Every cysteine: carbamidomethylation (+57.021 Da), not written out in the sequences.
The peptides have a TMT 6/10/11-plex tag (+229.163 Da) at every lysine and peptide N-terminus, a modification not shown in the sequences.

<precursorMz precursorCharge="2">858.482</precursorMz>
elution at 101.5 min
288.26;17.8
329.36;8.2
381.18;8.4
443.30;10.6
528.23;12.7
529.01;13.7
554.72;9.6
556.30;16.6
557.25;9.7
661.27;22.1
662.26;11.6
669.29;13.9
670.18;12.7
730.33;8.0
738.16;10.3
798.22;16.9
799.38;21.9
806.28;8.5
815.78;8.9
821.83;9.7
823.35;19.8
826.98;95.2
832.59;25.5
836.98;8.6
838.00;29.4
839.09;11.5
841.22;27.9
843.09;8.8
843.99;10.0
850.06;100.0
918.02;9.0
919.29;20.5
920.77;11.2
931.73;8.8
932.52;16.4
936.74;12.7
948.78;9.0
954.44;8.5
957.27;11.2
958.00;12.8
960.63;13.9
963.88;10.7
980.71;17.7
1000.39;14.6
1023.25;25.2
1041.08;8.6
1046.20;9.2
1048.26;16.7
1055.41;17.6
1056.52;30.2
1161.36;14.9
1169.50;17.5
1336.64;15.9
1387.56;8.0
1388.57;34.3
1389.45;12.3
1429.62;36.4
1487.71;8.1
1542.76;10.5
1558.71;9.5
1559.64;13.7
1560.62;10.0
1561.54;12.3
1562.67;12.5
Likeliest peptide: VNLLEQELMELR
Confidence: 99%
Lower-ranked matches: -
Modified residues: only the fixed ones; Formula: C72[13C]4H131N18[15N]O23S; Calculated mass: 1714.9490 Da; Share of listed intensity explained: 14%; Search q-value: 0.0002; Protein: Leucine zipper putative tumor suppressor 1 (Lzts1, P60853); Position in protein: 466-477
Fragment assignments:
288.26;17.8 y2
329.36;8.2 b1
381.18;8.4 unassigned
443.30;10.6 b2
528.23;12.7 a3
529.01;13.7 unassigned
554.72;9.6 unassigned
556.30;16.6 b3
557.25;9.7 unassigned
661.27;22.1 y5
662.26;11.6 y5 isotope
669.29;13.9 b4
670.18;12.7 unassigned
730.33;8.0 unassigned
738.16;10.3 unassigned
798.22;16.9 b5
799.38;21.9 unassigned
806.28;8.5 unassigned
815.78;8.9 unassigned
821.83;9.7 unassigned
823.35;19.8 unassigned
826.98;95.2 unassigned
832.59;25.5 unassigned
836.98;8.6 unassigned
838.00;29.4 unassigned
839.09;11.5 unassigned
841.22;27.9 unassigned
843.09;8.8 unassigned
843.99;10.0 unassigned
850.06;100.0 unassigned
918.02;9.0 unassigned
919.29;20.5 unassigned
920.77;11.2 unassigned
931.73;8.8 unassigned
932.52;16.4 unassigned
936.74;12.7 unassigned
948.78;9.0 unassigned
954.44;8.5 unassigned
957.27;11.2 unassigned
958.00;12.8 unassigned
960.63;13.9 unassigned
963.88;10.7 unassigned
980.71;17.7 unassigned
1000.39;14.6 unassigned
1023.25;25.2 unassigned
1041.08;8.6 unassigned
1046.20;9.2 unassigned
1048.26;16.7 unassigned
1055.41;17.6 b7
1056.52;30.2 unassigned
1161.36;14.9 unassigned
1169.50;17.5 unassigned
1336.64;15.9 unassigned
1387.56;8.0 y11
1388.57;34.3 unassigned
1389.45;12.3 unassigned
1429.62;36.4 unassigned
1487.71;8.1 unassigned
1542.76;10.5 unassigned
1558.71;9.5 unassigned
1559.64;13.7 unassigned
1560.62;10.0 unassigned
1561.54;12.3 unassigned
1562.67;12.5 unassigned

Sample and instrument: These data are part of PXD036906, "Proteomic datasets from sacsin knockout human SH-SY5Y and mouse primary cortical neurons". Organism: Mus musculus. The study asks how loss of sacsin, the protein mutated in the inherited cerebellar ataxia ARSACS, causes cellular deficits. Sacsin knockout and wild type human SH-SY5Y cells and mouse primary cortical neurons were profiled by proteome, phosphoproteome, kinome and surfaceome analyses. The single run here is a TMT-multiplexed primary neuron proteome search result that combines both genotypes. The sample was digested using trypsin. Fragmentation type: CID. Expect fragment mass errors of up to 0.5 m/z.